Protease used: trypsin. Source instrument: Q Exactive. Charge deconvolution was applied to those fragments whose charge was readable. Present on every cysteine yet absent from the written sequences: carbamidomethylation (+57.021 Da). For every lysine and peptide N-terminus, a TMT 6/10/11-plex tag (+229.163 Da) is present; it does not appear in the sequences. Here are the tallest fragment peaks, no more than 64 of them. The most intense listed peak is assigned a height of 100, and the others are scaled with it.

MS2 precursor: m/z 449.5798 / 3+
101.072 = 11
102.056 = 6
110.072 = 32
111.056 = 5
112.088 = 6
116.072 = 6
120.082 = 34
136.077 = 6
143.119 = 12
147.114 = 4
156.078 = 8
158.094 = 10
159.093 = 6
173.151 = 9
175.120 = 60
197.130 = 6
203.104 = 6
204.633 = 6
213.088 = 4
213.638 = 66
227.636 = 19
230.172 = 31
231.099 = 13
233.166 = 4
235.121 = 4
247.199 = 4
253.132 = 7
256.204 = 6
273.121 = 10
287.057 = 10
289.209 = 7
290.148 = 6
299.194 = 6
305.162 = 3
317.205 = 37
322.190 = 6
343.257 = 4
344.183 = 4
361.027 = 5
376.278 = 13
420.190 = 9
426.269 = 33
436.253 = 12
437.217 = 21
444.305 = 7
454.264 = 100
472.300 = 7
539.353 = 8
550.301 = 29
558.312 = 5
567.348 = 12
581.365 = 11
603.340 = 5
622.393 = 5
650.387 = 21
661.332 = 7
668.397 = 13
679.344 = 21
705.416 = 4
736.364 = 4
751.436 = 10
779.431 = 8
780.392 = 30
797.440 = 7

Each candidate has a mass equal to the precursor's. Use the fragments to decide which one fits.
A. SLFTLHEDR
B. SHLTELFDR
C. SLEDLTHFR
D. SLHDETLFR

Option B: SHLTELFDR. Series b and y, matched ions: 3 for A, 12 for B, 3 for C and 5 for D.

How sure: near certain
Ions assigned: 102.056: imm E, 110.072: imm H, 112.088: imm R-NH3, 120.082: imm F, 158.094: y1-NH3, 175.120: y1, 203.104: int(TE-CO), 213.088: int(TE-H2O), 227.636: b2^2+, 230.172: intact tag, 231.099: int(TE), 273.121: y2-NH3, 289.209: a1, 290.148: y2, 317.205: b1, 344.183: y8^3+, 420.190: y3-NH3, 426.269: a2, 436.253: b2-H2O, 437.217: y3, 454.264: b2, 539.353: a3, 550.301: y4, 567.348: b3, 650.387: b4-H2O, 661.332: y5-H2O, 668.397: b4, 679.344: y5, 779.431: b5-H2O, 780.392: y6, 797.440: b5